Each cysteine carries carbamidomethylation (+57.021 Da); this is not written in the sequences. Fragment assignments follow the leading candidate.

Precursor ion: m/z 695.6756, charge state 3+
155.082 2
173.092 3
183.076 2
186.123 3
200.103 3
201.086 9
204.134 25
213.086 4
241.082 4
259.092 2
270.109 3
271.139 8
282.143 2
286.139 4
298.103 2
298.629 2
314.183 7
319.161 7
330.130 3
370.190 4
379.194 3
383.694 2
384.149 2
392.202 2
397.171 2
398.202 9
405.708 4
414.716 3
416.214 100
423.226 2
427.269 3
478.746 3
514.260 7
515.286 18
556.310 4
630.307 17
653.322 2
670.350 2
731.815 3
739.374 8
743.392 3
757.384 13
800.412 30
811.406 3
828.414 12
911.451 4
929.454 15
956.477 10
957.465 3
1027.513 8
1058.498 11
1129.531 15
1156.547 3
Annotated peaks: 416.214 (y4); 800.412 (y8); 204.134 (y2); 515.286 (y5); 630.307 (y6); 1129.531 (y11); 929.454 (y9); 757.384 (b6); 828.414 (b7); 1058.498 (y10); 956.477 (b8); 201.086 (internal-AE); 398.202 (y4-H2O); 739.374 (b6-H2O); 1027.513 (b9); 271.139 (internal-AQA); 514.260 (b9 2+); 314.183 (b2); 319.161 (y3); 405.708 (b7-H2O 2+); 370.190 (b6-H2O 2+); 241.082 (internal-EE-H2O); 911.451 (y9-H2O); 286.139 (internal-GLD); 213.086 (internal-PD); 556.310 (b4); 478.746 (b8 2+); 379.194 (b6 2+); 270.109 (internal-PDG); 200.103 (internal-AQ); 414.716 (b7 2+); 1156.547 (b10); 173.092 (internal-AE-CO); 186.123 (y2-H2O); 743.392 (y7); 330.130 (internal-AEE); 427.269 (b3); 653.322 (b5-NH3); 670.350 (b5); 392.202 (y8-NH3 2+); 259.092 (internal-EE); 183.076 (internal-AE-H2O)
Candidates:
- AK(gg)LENSAQAEEGLDVPDGK - almost certain
Modifications: a diglycine remnant of ubiquitin on K2 | Chemical formula: C86H141N25O35 | Calculated monoisotopic mass: 2084.0022 Da | Error: +1.3 ppm | Bonds covered: 16 of 18 | Protein match: E3 ubiquitin-protein ligase Mdm2 (Mdm2, P23804) | Species: Mus musculus | Stretches of unproven order: A1-K2, G18-K19

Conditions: Derived from Mus musculus. Experimental condition: material: macrophages; treatment: vehicle (PBS); extract: K-ε-GG ubiquitin remnant peptide enrichment. The digestion used trypsin. Peptides were fragmented with HCD and the spectra were recorded on Q Exactive.